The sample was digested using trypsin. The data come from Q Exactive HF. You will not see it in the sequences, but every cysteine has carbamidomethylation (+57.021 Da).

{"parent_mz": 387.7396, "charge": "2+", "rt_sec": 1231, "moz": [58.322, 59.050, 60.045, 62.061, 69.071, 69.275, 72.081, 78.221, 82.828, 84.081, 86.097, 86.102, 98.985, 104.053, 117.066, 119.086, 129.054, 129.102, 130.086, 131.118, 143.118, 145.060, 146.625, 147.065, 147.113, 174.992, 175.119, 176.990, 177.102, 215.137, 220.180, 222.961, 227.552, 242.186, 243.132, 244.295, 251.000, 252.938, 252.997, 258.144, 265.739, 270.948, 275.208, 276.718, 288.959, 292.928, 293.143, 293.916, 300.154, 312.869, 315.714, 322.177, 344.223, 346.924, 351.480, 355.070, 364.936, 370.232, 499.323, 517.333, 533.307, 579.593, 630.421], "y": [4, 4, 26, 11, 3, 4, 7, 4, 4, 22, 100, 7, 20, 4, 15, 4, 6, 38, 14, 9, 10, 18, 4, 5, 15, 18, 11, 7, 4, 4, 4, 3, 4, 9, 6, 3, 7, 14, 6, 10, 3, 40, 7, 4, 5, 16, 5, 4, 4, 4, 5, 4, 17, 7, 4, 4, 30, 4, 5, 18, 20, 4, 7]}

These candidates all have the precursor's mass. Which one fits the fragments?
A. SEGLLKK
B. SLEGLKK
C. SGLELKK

C fits best. The counts of b and y ions that match are 3 for A, 3 for B and 8 for C.

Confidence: probable
Annotated peaks: y1 147.113, y2 275.208, y4 517.333, y5 630.421, y5(2+) 315.714, y6(2+) 344.223, b2 145.060, b3 258.144, y1-H2O 129.102, y1-NH3 130.086, y4-H2O 499.323, a1 60.045, a2 117.066, int. GLE 300.154, imm. K-NH3 84.081, imm. L/I 86.097